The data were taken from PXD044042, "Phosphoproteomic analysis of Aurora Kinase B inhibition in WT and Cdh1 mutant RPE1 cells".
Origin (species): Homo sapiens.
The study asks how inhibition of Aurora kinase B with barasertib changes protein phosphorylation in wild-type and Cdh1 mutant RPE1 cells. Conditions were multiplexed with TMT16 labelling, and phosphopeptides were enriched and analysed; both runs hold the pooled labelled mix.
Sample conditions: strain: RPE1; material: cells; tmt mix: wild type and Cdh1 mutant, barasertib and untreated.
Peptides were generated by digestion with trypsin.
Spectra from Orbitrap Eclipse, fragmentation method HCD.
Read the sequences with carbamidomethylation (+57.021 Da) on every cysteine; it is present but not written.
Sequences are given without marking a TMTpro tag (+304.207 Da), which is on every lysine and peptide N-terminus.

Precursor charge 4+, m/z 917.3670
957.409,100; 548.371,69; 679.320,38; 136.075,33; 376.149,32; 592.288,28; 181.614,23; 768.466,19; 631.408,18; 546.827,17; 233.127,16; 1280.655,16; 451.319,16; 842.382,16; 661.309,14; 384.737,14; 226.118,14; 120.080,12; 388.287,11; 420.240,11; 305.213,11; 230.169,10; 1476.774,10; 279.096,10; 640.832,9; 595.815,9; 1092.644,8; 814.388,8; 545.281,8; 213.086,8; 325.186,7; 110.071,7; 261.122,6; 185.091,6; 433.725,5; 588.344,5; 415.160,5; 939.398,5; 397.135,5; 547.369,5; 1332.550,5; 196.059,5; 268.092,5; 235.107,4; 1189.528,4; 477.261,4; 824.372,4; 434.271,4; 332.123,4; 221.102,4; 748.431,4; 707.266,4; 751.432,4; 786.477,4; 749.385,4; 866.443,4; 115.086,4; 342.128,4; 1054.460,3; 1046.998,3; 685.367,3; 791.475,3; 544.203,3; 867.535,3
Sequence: DGDSYDPYDFS[+79.9663]DT[+79.9663]EEEM[+15.9949]PQVHT[+79.9663]PK
Probability correct: 90%
Modifications: phosphorylation on S11, phosphorylation on T13, oxidation on M17 and phosphorylation on T22 | Elemental formula: C136[13C]14H221N30[15N]4O64P3S | Error: +0.6 ppm | Explained intensity: 78% | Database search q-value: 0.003 | From protein: DNA replication licensing factor MCM3 (MCM3, P25205) | Species: Homo sapiens
Peak assignments:
  110.071 Imm-H
  120.080 Imm-F
  136.075 Imm-Y
  185.091 DP-CO internal
  213.086 DP internal
  226.118 PQ internal
  233.127 PY-CO internal
  261.122 PY internal
  279.096 YD internal
  305.213 cleaved tag
  325.186 PQV internal
  376.149 YDP internal
  384.737 y4-H3PO4++
  420.240 b1
  433.725 y4++
  434.271 y5-H3PO4++
  451.319 y1
  477.261 b2
  546.827 y7-H3PO4++
  548.371 y2
  592.288 b3
  595.815 y7++
  631.408 y3-H3PO4
  661.309 b4-H2O
  679.320 b4
  749.385 y10-H3PO4++
  768.466 y4-H3PO4
  814.388 a5
  824.372 b5-H2O
  842.382 b5
  866.443 y4
  867.535 y5-H3PO4
  939.398 b6-H2O
  957.409 b6
  1054.460 b7
  1092.644 y7-H3PO4
  1332.550 b9